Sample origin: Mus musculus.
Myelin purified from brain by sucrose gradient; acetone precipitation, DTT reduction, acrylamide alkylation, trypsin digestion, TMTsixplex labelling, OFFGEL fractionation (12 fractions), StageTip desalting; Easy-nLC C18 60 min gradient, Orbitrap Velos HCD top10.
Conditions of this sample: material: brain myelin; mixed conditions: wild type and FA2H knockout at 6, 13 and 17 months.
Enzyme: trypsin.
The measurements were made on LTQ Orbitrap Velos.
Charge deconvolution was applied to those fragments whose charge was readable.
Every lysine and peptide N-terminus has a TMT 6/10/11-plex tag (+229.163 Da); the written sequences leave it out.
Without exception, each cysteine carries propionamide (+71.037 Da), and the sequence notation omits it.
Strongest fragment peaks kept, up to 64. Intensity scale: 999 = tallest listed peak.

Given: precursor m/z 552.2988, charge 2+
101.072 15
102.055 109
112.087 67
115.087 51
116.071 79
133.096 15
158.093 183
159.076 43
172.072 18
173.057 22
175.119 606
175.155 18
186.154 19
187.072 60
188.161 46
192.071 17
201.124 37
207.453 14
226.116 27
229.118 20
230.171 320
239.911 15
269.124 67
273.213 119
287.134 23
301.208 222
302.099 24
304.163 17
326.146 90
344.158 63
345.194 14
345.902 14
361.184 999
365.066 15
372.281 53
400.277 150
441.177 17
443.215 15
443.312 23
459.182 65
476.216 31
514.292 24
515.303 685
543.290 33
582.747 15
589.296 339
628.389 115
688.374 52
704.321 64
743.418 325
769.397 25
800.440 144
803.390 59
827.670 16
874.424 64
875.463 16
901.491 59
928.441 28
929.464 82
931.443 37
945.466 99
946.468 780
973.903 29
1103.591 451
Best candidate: AVDIDGER
P(correct): 99%
Lower-ranked matches: none in contention
PTMs: only the fixed ones
Chemical formula: C43[13C]4H79N12[15N]O17
Precursor mass error: +0.8 ppm
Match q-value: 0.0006
Source protein: Ras-related protein Rab-33B (Rab33b, O35963)
Organism: Mus musculus
Explained peaks: immonium E at 102.06, immonium R-NH3 at 112.09, y1-NH3 at 158.09, GE-CO internal at 159.08, DG internal at 173.06, y1 at 175.12, GE internal at 187.07, DI-CO internal at 201.12, DI internal at 229.12, cleaved tag at 230.17, a1 at 273.21, y2-NH3 at 287.13, b1 at 301.21, DGE internal at 302.10, y2 at 304.16, y3-NH3 at 344.16, y3 at 361.18, a2 at 372.28, b2 at 400.28, VDID internal at 443.22, y4-NH3 at 459.18, y4 at 476.22, b3 at 515.30, precursor-H2O++ at 543.29, y5 at 589.30, b4 at 628.39, y6 at 704.32, b5 at 743.42, b6 at 800.44, y7 at 803.39, precursor at 1103.59